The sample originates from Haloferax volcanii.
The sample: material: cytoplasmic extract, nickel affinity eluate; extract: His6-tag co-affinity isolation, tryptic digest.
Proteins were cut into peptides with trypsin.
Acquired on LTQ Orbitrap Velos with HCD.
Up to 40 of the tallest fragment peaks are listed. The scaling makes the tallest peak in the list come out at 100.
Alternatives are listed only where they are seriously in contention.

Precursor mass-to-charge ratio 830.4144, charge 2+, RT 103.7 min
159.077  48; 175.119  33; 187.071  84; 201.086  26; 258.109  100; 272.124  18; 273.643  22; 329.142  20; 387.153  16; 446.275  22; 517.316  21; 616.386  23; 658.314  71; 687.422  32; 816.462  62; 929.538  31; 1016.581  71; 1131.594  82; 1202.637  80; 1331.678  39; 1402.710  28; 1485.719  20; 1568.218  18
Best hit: not identified